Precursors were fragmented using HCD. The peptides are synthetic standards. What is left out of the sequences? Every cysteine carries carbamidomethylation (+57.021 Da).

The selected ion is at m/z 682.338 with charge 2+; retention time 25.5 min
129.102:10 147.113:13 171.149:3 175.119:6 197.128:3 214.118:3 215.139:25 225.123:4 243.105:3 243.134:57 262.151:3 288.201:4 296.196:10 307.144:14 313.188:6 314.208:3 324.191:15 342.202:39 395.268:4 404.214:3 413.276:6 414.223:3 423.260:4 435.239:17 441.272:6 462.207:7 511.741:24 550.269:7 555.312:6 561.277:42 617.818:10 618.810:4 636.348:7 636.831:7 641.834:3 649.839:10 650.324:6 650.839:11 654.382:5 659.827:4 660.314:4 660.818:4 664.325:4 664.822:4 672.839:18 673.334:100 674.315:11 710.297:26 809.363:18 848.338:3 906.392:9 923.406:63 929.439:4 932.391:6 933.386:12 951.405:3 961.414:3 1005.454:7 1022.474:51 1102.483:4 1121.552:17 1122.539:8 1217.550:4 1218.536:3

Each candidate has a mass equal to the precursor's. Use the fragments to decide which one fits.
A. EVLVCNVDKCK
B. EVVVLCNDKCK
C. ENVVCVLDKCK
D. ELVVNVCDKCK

D, ELVVNVCDKCK.

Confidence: 0.99
Fragment ions: 129.102 is y1-H2O | 147.113 is y1 | 214.118 is VN internal | 215.139 is a2 | 225.123 is b2-H2O | 243.134 is b2 | 307.144 is y2 | 313.188 is VVN internal | 314.208 is a3 | 324.191 is b3-H2O | 342.202 is b3 | 413.276 is a4 | 423.260 is b4-H2O | 435.239 is y3 | 441.272 is b4 | 462.207 is y7²⁺ | 511.741 is y8²⁺ | 550.269 is y4 | 555.312 is b5 | 561.277 is y9²⁺ | 617.818 is y10²⁺ | 654.382 is b6 | 673.334 is parent-H2O²⁺ | 710.297 is y5 | 809.363 is y6 | 923.406 is y7 | 929.439 is b8 | 1005.454 is y8-NH3 | 1022.474 is y8 | 1121.552 is y9